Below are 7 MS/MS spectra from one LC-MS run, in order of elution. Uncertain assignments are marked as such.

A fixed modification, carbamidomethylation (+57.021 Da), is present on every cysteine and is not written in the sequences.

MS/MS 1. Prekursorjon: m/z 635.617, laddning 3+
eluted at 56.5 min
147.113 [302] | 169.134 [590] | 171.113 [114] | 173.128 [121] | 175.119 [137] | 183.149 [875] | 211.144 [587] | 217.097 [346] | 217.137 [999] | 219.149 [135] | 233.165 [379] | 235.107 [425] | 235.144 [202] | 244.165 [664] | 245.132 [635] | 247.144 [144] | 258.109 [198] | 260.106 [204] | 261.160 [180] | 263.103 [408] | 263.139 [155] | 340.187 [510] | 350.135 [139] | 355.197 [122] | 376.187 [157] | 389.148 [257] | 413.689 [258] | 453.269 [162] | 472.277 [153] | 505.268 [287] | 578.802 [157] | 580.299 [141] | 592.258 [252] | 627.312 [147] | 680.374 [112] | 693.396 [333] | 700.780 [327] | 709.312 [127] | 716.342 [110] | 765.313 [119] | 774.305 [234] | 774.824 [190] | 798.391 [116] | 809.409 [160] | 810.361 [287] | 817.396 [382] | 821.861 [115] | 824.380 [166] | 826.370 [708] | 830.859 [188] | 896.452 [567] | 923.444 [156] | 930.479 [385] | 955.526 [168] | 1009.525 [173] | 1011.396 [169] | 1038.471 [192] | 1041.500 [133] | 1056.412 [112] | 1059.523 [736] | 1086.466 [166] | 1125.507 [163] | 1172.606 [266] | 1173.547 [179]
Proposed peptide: IMLFTNEDDPHGDDSAK (confidence 90%)
Calculated mass: 1903.8258 Da
Intensity explained: 23%
Cleavages seen: 6 of 16
From protein: X-ray repair cross-complementing protein 6 (XRCC6, F1MMD5)
Protein positions: 214-230
Order not fixed by the main ion series: I1-M2, L3-F4, T5-E7, P10-H11, G12-A16
Peak identities:
147.113 [302] = y1 | 169.134 [590] = unassigned | 171.113 [114] = unassigned | 173.128 [121] = unassigned | 175.119 [137] = unassigned | 183.149 [875] = unassigned | 211.144 [587] = unassigned | 217.097 [346] = unassigned | 217.137 [999] = a2 | 219.149 [135] = unassigned | 233.165 [379] = unassigned | 235.107 [425] = unassigned | 235.144 [202] = unassigned | 244.165 [664] = unassigned | 245.132 [635] = b2 | 247.144 [144] = unassigned | 258.109 [198] = unassigned | 260.106 [204] = unassigned | 261.160 [180] = unassigned | 263.103 [408] = unassigned | 263.139 [155] = unassigned | 340.187 [510] = unassigned | 350.135 [139] = unassigned | 355.197 [122] = unassigned | 376.187 [157] = unassigned | 389.148 [257] = unassigned | 413.689 [258] = y8^2 | 453.269 [162] = unassigned | 472.277 [153] = unassigned | 505.268 [287] = unassigned | 578.802 [157] = unassigned | 580.299 [141] = unassigned | 592.258 [252] = y6 | 627.312 [147] = unassigned | 680.374 [112] = unassigned | 693.396 [333] = unassigned | 700.780 [327] = y13^2 | 709.312 [127] = unassigned | 716.342 [110] = unassigned | 765.313 [119] = y14-H2O^2 | 774.305 [234] = unassigned | 774.824 [190] = unassigned | 798.391 [116] = unassigned | 809.409 [160] = unassigned | 810.361 [287] = unassigned | 817.396 [382] = unassigned | 821.861 [115] = y15-H2O^2 | 824.380 [166] = unassigned | 826.370 [708] = y8 | 830.859 [188] = y15^2 | 896.452 [567] = unassigned | 923.444 [156] = unassigned | 930.479 [385] = unassigned | 955.526 [168] = unassigned | 1009.525 [173] = unassigned | 1011.396 [169] = unassigned | 1038.471 [192] = unassigned | 1041.500 [133] = unassigned | 1056.412 [112] = y10 | 1059.523 [736] = unassigned | 1086.466 [166] = unassigned | 1125.507 [163] = unassigned | 1172.606 [266] = unassigned | 1173.547 [179] = unassigned

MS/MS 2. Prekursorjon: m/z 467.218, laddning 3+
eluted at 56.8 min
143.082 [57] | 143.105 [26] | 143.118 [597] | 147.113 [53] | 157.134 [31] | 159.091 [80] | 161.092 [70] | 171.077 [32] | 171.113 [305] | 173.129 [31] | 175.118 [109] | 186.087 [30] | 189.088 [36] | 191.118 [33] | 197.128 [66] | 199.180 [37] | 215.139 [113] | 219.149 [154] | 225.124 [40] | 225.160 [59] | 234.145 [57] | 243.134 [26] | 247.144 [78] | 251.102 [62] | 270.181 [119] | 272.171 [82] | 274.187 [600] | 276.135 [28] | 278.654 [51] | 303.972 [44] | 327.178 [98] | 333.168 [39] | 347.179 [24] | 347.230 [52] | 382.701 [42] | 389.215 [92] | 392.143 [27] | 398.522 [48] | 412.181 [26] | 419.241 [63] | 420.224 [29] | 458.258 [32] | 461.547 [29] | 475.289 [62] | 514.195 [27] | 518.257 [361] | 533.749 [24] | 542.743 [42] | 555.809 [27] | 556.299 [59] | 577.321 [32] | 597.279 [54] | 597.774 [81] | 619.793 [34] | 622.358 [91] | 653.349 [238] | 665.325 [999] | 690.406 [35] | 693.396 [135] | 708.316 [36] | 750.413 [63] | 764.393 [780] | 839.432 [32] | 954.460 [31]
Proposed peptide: STQEDWPHFPR (confidence 99%)
Calculated mass: 1398.6317 Da
Intensity explained: 17%
Cleavages seen: 8 of 10
Order not fixed by the main ion series: S1-T2, Q3-E4
Peak identities:
143.082 [57] = unassigned | 143.105 [26] = unassigned | 143.118 [597] = unassigned | 147.113 [53] = unassigned | 157.134 [31] = unassigned | 159.091 [80] = immonium W | 161.092 [70] = a2 | 171.077 [32] = b2-H2O | 171.113 [305] = unassigned | 173.129 [31] = unassigned | 175.118 [109] = y1 | 186.087 [30] = unassigned | 189.088 [36] = b2 | 191.118 [33] = unassigned | 197.128 [66] = unassigned | 199.180 [37] = unassigned | 215.139 [113] = unassigned | 219.149 [154] = unassigned | 225.124 [40] = unassigned | 225.160 [59] = unassigned | 234.145 [57] = unassigned | 243.134 [26] = unassigned | 247.144 [78] = unassigned | 251.102 [62] = unassigned | 270.181 [119] = unassigned | 272.171 [82] = y2 | 274.187 [600] = unassigned | 276.135 [28] = unassigned | 278.654 [51] = y4^2 | 303.972 [44] = unassigned | 327.178 [98] = y5^2 | 333.168 [39] = unassigned | 347.179 [24] = unassigned | 347.230 [52] = unassigned | 382.701 [42] = unassigned | 389.215 [92] = unassigned | 392.143 [27] = unassigned | 398.522 [48] = unassigned | 412.181 [26] = unassigned | 419.241 [63] = y3 | 420.224 [29] = y6^2 | 458.258 [32] = unassigned | 461.547 [29] = precursor-NH3^3 | 475.289 [62] = unassigned | 514.195 [27] = unassigned | 518.257 [361] = unassigned | 533.749 [24] = y8-NH3^2 | 542.743 [42] = unassigned | 555.809 [27] = unassigned | 556.299 [59] = y4 | 577.321 [32] = unassigned | 597.279 [54] = y9-H2O^2 | 597.774 [81] = y9-NH3^2 | 619.793 [34] = unassigned | 622.358 [91] = unassigned | 653.349 [238] = y5 | 665.325 [999] = unassigned | 690.406 [35] = unassigned | 693.396 [135] = unassigned | 708.316 [36] = unassigned | 750.413 [63] = unassigned | 764.393 [780] = unassigned | 839.432 [32] = y6 | 954.460 [31] = y7
Probable co-eluting peptide: GIVFEDVR (2+), giving b2 171.113, b3 270.181, y2 274.187, y3 389.215, y4 518.257, y5 665.325, y6 764.393

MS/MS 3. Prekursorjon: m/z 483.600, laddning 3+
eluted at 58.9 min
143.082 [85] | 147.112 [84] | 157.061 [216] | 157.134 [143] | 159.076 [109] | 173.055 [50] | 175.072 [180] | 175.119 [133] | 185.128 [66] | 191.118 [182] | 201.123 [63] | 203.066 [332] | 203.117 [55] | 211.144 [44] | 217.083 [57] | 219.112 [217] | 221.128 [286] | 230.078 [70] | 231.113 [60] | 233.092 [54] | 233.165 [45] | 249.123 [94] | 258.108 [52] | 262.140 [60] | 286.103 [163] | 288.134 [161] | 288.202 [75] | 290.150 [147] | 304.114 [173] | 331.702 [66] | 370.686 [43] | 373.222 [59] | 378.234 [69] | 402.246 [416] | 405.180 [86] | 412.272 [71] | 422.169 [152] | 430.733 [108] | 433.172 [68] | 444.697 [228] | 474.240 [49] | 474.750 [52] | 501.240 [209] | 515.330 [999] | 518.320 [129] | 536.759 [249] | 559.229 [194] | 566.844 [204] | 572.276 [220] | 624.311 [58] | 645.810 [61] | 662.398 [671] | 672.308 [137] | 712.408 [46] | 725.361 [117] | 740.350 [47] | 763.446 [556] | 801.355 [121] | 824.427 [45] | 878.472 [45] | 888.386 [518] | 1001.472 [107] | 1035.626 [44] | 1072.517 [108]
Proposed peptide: DGGSPPLLTHVTVR (confidence 90%)
Calculated mass: 1447.7783 Da
Intensity explained: 7%
Cleavages seen: 7 of 13
From protein: Protocadherin-16 (DCHS1, A0AAA9S2A5)
Protein positions: 1802-1815
Order not fixed by the main ion series: D1-G2, P6-L7, T9-V13
Peak identities:
143.082 [85] = unassigned | 147.112 [84] = unassigned | 157.061 [216] = unassigned | 157.134 [143] = unassigned | 159.076 [109] = unassigned | 173.055 [50] = b2 | 175.072 [180] = unassigned | 175.119 [133] = y1 | 185.128 [66] = unassigned | 191.118 [182] = unassigned | 201.123 [63] = unassigned | 203.066 [332] = unassigned | 203.117 [55] = unassigned | 211.144 [44] = unassigned | 217.083 [57] = unassigned | 219.112 [217] = unassigned | 221.128 [286] = unassigned | 230.078 [70] = b3 | 231.113 [60] = unassigned | 233.092 [54] = unassigned | 233.165 [45] = unassigned | 249.123 [94] = unassigned | 258.108 [52] = unassigned | 262.140 [60] = unassigned | 286.103 [163] = unassigned | 288.134 [161] = unassigned | 288.202 [75] = unassigned | 290.150 [147] = unassigned | 304.114 [173] = unassigned | 331.702 [66] = unassigned | 370.686 [43] = unassigned | 373.222 [59] = unassigned | 378.234 [69] = unassigned | 402.246 [416] = unassigned | 405.180 [86] = unassigned | 412.272 [71] = unassigned | 422.169 [152] = unassigned | 430.733 [108] = unassigned | 433.172 [68] = unassigned | 444.697 [228] = unassigned | 474.240 [49] = unassigned | 474.750 [52] = unassigned | 501.240 [209] = unassigned | 515.330 [999] = unassigned | 518.320 [129] = y9^2 | 536.759 [249] = unassigned | 559.229 [194] = unassigned | 566.844 [204] = y10^2 | 572.276 [220] = unassigned | 624.311 [58] = b7 | 645.810 [61] = unassigned | 662.398 [671] = unassigned | 672.308 [137] = unassigned | 712.408 [46] = y6 | 725.361 [117] = unassigned | 740.350 [47] = unassigned | 763.446 [556] = unassigned | 801.355 [121] = unassigned | 824.427 [45] = unassigned | 878.472 [45] = unassigned | 888.386 [518] = unassigned | 1001.472 [107] = unassigned | 1035.626 [44] = y9 | 1072.517 [108] = unassigned
Probable co-eluting peptide: SDTFINLR (2+), giving b2 203.066, y2 288.202, b3 304.114, y3 402.246, y4 515.330, y5 662.398, y6 763.446, y7 878.472

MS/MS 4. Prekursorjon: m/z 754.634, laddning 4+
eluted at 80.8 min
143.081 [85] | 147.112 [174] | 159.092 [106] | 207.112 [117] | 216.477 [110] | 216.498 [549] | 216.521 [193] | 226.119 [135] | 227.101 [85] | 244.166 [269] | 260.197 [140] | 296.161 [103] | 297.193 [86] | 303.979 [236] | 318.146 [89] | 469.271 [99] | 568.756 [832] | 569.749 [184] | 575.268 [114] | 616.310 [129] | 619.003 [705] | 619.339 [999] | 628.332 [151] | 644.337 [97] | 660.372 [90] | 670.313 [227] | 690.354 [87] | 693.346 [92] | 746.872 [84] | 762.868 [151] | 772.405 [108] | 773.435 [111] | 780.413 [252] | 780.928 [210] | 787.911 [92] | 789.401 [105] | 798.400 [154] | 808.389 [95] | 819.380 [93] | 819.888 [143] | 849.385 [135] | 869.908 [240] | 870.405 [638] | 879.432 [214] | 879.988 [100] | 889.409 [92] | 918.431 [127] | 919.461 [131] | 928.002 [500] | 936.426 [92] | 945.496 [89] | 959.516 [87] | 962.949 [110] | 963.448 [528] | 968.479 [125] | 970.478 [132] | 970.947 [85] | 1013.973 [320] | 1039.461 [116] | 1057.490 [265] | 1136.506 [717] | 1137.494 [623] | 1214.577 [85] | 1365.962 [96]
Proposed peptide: WM(ox)LQTLNEEPPTPEPAVEPPRTPELK (confidence 90%)
Calculated mass: 3014.5059 Da
Intensity explained: 25%
Cleavages seen: 7 of 25
From protein: Thioredoxin domain-containing protein 5 (TXNDC5, A0A3Q1LUG9)
Protein positions: 168-193
Order not fixed by the main ion series: W1-Q4, T5-L6, N7-E9, P10-T12, P13-E18, P19-E24
Peak identities:
143.081 [85] = unassigned | 147.112 [174] = y1 | 159.092 [106] = immonium W | 207.112 [117] = unassigned | 216.477 [110] = unassigned | 216.498 [549] = unassigned | 216.521 [193] = unassigned | 226.119 [135] = unassigned | 227.101 [85] = unassigned | 244.166 [269] = unassigned | 260.197 [140] = y2 | 296.161 [103] = unassigned | 297.193 [86] = unassigned | 303.979 [236] = unassigned | 318.146 [89] = unassigned | 469.271 [99] = y8^2 | 568.756 [832] = unassigned | 569.749 [184] = unassigned | 575.268 [114] = b4 | 616.310 [129] = unassigned | 619.003 [705] = y17^3 | 619.339 [999] = y17^3+i | 628.332 [151] = unassigned | 644.337 [97] = unassigned | 660.372 [90] = unassigned | 670.313 [227] = unassigned | 690.354 [87] = unassigned | 693.346 [92] = unassigned | 746.872 [84] = unassigned | 762.868 [151] = unassigned | 772.405 [108] = unassigned | 773.435 [111] = unassigned | 780.413 [252] = y14^2 | 780.928 [210] = unassigned | 787.911 [92] = unassigned | 789.401 [105] = b6 | 798.400 [154] = unassigned | 808.389 [95] = unassigned | 819.380 [93] = unassigned | 819.888 [143] = unassigned | 849.385 [135] = unassigned | 869.908 [240] = unassigned | 870.405 [638] = unassigned | 879.432 [214] = unassigned | 879.988 [100] = unassigned | 889.409 [92] = unassigned | 918.431 [127] = unassigned | 919.461 [131] = unassigned | 928.002 [500] = y17^2 | 936.426 [92] = unassigned | 945.496 [89] = unassigned | 959.516 [87] = unassigned | 962.949 [110] = unassigned | 963.448 [528] = unassigned | 968.479 [125] = b8-CH4SO | 970.478 [132] = unassigned | 970.947 [85] = unassigned | 1013.973 [320] = unassigned | 1039.461 [116] = unassigned | 1057.490 [265] = unassigned | 1136.506 [717] = unassigned | 1137.494 [623] = unassigned | 1214.577 [85] = unassigned | 1365.962 [96] = unassigned

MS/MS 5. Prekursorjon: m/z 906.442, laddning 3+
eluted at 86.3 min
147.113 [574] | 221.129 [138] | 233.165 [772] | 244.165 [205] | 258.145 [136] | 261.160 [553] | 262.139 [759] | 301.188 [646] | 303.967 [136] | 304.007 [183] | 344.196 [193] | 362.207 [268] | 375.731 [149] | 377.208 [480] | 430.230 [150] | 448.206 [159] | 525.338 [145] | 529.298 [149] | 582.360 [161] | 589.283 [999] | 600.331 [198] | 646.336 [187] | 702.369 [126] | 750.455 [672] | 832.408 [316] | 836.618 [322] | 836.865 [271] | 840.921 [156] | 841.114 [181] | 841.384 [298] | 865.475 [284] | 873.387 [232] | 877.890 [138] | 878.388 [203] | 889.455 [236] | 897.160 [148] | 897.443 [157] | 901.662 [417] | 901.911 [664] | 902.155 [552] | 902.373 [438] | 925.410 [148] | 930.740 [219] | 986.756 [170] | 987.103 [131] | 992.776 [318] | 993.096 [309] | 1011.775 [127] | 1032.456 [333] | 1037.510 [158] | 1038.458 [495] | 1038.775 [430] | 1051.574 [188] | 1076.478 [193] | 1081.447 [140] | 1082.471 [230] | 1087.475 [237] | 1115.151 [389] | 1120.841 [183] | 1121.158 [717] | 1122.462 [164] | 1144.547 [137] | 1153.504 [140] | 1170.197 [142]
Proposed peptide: TEFTQGM(ox)ILPTMNGESVDPAGPPALK (confidence 85%)
Calculated mass: 2716.3088 Da
Intensity explained: 16%
Cleavages seen: 8 of 25
From protein: Activator of 90 kDa heat shock protein ATPase homolog 1 (AHSA1, Q3T0G3)
Protein positions: 157-182
Order not fixed by the main ion series: T1-I8, P10-E15, S16-V17, P19-A20, P22-L25
Peak identities:
147.113 [574] = y1 | 221.129 [138] = unassigned | 233.165 [772] = unassigned | 244.165 [205] = unassigned | 258.145 [136] = unassigned | 261.160 [553] = unassigned | 262.139 [759] = unassigned | 301.188 [646] = unassigned | 303.967 [136] = unassigned | 304.007 [183] = unassigned | 344.196 [193] = unassigned | 362.207 [268] = unassigned | 375.731 [149] = y8^2 | 377.208 [480] = unassigned | 430.230 [150] = unassigned | 448.206 [159] = unassigned | 525.338 [145] = y5 | 529.298 [149] = unassigned | 582.360 [161] = y6 | 589.283 [999] = unassigned | 600.331 [198] = unassigned | 646.336 [187] = unassigned | 702.369 [126] = unassigned | 750.455 [672] = y8 | 832.408 [316] = y17-NH3^2 | 836.618 [322] = unassigned | 836.865 [271] = unassigned | 840.921 [156] = y17^2 | 841.114 [181] = unassigned | 841.384 [298] = unassigned | 865.475 [284] = y9 | 873.387 [232] = unassigned | 877.890 [138] = unassigned | 878.388 [203] = unassigned | 889.455 [236] = unassigned | 897.160 [148] = unassigned | 897.443 [157] = y18^2 | 901.662 [417] = unassigned | 901.911 [664] = unassigned | 902.155 [552] = unassigned | 902.373 [438] = unassigned | 925.410 [148] = unassigned | 930.740 [219] = unassigned | 986.756 [170] = unassigned | 987.103 [131] = unassigned | 992.776 [318] = unassigned | 993.096 [309] = unassigned | 1011.775 [127] = unassigned | 1032.456 [333] = unassigned | 1037.510 [158] = b9 | 1038.458 [495] = unassigned | 1038.775 [430] = unassigned | 1051.574 [188] = y11 | 1076.478 [193] = unassigned | 1081.447 [140] = unassigned | 1082.471 [230] = unassigned | 1087.475 [237] = unassigned | 1115.151 [389] = unassigned | 1120.841 [183] = unassigned | 1121.158 [717] = unassigned | 1122.462 [164] = unassigned | 1144.547 [137] = unassigned | 1153.504 [140] = unassigned | 1170.197 [142] = unassigned

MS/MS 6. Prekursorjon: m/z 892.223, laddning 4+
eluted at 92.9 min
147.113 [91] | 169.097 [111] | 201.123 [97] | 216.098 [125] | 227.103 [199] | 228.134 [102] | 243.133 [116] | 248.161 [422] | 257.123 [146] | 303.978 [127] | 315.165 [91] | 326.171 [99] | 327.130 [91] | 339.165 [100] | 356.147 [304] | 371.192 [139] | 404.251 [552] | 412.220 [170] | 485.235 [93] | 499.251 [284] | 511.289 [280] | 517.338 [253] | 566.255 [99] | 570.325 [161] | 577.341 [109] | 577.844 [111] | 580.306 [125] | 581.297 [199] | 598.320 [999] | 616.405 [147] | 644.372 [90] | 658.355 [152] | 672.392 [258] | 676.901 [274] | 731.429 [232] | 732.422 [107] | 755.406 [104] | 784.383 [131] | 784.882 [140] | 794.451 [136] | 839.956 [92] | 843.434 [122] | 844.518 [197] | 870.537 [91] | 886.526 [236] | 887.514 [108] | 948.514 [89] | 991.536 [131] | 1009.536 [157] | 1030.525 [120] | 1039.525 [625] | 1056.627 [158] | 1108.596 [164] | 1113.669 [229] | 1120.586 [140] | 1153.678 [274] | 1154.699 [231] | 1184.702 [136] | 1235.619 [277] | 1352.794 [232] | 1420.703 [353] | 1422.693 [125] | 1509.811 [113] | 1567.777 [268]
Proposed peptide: EVEPEVVAEGAPGRPVAELQPEEPAVTLPSEVLK (confidence 60%)
Peak identities:
147.113 [91] = y1 | 169.097 [111] = unassigned | 201.123 [97] = a2 | 216.098 [125] = unassigned | 227.103 [199] = unassigned | 228.134 [102] = unassigned | 243.133 [116] = unassigned | 248.161 [422] = unassigned | 257.123 [146] = unassigned | 303.978 [127] = unassigned | 315.165 [91] = unassigned | 326.171 [99] = unassigned | 327.130 [91] = unassigned | 339.165 [100] = unassigned | 356.147 [304] = unassigned | 371.192 [139] = unassigned | 404.251 [552] = unassigned | 412.220 [170] = unassigned | 485.235 [93] = unassigned | 499.251 [284] = unassigned | 511.289 [280] = unassigned | 517.338 [253] = unassigned | 566.255 [99] = unassigned | 570.325 [161] = unassigned | 577.341 [109] = y11^2 | 577.844 [111] = y11^2+i | 580.306 [125] = unassigned | 581.297 [199] = unassigned | 598.320 [999] = unassigned | 616.405 [147] = unassigned | 644.372 [90] = unassigned | 658.355 [152] = unassigned | 672.392 [258] = y6 | 676.901 [274] = unassigned | 731.429 [232] = unassigned | 732.422 [107] = unassigned | 755.406 [104] = unassigned | 784.383 [131] = unassigned | 784.882 [140] = unassigned | 794.451 [136] = unassigned | 839.956 [92] = unassigned | 843.434 [122] = unassigned | 844.518 [197] = unassigned | 870.537 [91] = unassigned | 886.526 [236] = y8 | 887.514 [108] = unassigned | 948.514 [89] = unassigned | 991.536 [131] = unassigned | 1009.536 [157] = unassigned | 1030.525 [120] = unassigned | 1039.525 [625] = unassigned | 1056.627 [158] = y10 | 1108.596 [164] = unassigned | 1113.669 [229] = unassigned | 1120.586 [140] = unassigned | 1153.678 [274] = y11 | 1154.699 [231] = unassigned | 1184.702 [136] = unassigned | 1235.619 [277] = unassigned | 1352.794 [232] = unassigned | 1420.703 [353] = b14 | 1422.693 [125] = unassigned | 1509.811 [113] = unassigned | 1567.777 [268] = unassigned

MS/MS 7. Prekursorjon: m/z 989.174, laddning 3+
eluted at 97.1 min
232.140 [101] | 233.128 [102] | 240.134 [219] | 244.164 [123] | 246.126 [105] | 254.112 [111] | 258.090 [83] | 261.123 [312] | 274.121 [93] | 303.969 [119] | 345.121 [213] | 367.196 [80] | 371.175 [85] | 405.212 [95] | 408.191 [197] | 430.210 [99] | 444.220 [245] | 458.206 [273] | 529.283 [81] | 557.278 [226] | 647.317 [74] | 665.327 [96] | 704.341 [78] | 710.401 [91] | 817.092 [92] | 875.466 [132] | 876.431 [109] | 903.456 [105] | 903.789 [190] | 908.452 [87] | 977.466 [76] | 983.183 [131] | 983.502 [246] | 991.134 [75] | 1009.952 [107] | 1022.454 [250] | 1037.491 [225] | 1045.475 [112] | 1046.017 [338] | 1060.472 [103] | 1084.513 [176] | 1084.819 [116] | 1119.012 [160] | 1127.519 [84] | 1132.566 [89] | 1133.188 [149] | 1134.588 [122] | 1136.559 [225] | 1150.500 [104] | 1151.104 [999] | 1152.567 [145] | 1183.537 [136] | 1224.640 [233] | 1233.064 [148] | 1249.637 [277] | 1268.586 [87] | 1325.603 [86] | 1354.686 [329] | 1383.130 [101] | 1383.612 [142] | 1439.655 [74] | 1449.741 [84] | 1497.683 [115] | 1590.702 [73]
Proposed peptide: EKPYFPIPEDYTFIQNVPLEDRVR (confidence 60%)
Peak identities:
232.140 [101] = unassigned | 233.128 [102] = unassigned | 240.134 [219] = b2-H2O | 244.164 [123] = unassigned | 246.126 [105] = unassigned | 254.112 [111] = unassigned | 258.090 [83] = unassigned | 261.123 [312] = unassigned | 274.121 [93] = unassigned | 303.969 [119] = unassigned | 345.121 [213] = unassigned | 367.196 [80] = unassigned | 371.175 [85] = unassigned | 405.212 [95] = unassigned | 408.191 [197] = internal-PYF | 430.210 [99] = unassigned | 444.220 [245] = unassigned | 458.206 [273] = unassigned | 529.283 [81] = unassigned | 557.278 [226] = unassigned | 647.317 [74] = b5-H2O | 665.327 [96] = b5 | 704.341 [78] = unassigned | 710.401 [91] = unassigned | 817.092 [92] = unassigned | 875.466 [132] = b7 | 876.431 [109] = unassigned | 903.456 [105] = y22^3 | 903.789 [190] = y22^3+i | 908.452 [87] = unassigned | 977.466 [76] = unassigned | 983.183 [131] = precursor-H2O^3 | 983.502 [246] = precursor-NH3^3 | 991.134 [75] = unassigned | 1009.952 [107] = unassigned | 1022.454 [250] = unassigned | 1037.491 [225] = unassigned | 1045.475 [112] = unassigned | 1046.017 [338] = y17^2 | 1060.472 [103] = unassigned | 1084.513 [176] = b9-NH3 | 1084.819 [116] = unassigned | 1119.012 [160] = unassigned | 1127.519 [84] = unassigned | 1132.566 [89] = unassigned | 1133.188 [149] = unassigned | 1134.588 [122] = unassigned | 1136.559 [225] = unassigned | 1150.500 [104] = unassigned | 1151.104 [999] = y19^2 | 1152.567 [145] = unassigned | 1183.537 [136] = unassigned | 1224.640 [233] = y20^2 | 1233.064 [148] = unassigned | 1249.637 [277] = unassigned | 1268.586 [87] = unassigned | 1325.603 [86] = unassigned | 1354.686 [329] = y22^2 | 1383.130 [101] = unassigned | 1383.612 [142] = unassigned | 1439.655 [74] = unassigned | 1449.741 [84] = unassigned | 1497.683 [115] = unassigned | 1590.702 [73] = unassigned
Probable co-eluting peptide: SPCIVFADADLDNAVEFAHQGVFYHQGQCCIAASR (4+), giving b3 345.121, b4 458.206, b5 557.278, b6 704.341, y9 1022.454, y10 1150.500

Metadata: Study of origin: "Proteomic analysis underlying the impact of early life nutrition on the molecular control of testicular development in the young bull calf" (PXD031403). The origin of the sample is Bos taurus. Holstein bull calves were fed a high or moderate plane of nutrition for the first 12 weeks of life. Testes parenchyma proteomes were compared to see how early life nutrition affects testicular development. Testis tissue homogenized, digested with PreOmics iST kit; label-free DDA on Q Exactive HF-X with M-Class UPLC, C18 column, 85 min gradient. Sample details: material: testes parenchyma. Proteolysis was carried out with trypsin. Precursor fragmentation: HCD.